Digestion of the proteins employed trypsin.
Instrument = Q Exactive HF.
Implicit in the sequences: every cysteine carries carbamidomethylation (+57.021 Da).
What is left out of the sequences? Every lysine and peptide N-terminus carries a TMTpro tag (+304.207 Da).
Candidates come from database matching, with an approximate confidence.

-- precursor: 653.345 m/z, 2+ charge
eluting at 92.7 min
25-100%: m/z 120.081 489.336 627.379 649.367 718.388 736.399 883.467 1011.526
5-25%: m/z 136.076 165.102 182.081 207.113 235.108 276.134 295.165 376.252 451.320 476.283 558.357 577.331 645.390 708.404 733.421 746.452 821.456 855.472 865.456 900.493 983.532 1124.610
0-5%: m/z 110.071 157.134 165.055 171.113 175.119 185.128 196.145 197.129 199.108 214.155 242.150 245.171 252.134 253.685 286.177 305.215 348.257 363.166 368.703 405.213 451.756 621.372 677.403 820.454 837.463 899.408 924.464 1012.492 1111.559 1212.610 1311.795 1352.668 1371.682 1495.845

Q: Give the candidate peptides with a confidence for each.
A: ALCSFQIY
Match confidence: secure
Alternatives: -

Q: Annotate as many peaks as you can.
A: immonium F = 120.081, immonium Y = 136.076, y1 = 182.081, int. SF-CO = 207.113, int. QI-CO = 214.155, int. SF = 235.108, int. QI = 242.150, int. FQ = 276.134, y2 = 295.165, cleaved tag = 305.215, a1 = 348.257, int. SFQ = 363.166, b1 = 376.252, y3-H2O = 405.213, b2 = 489.336, a3 = 621.372, b3 = 649.367, a4 = 708.404, b4-H2O = 718.388, b4 = 736.399, a5 = 855.472, b5-H2O = 865.456, b5 = 883.467, a6 = 983.532, b6 = 1011.526, b7 = 1124.610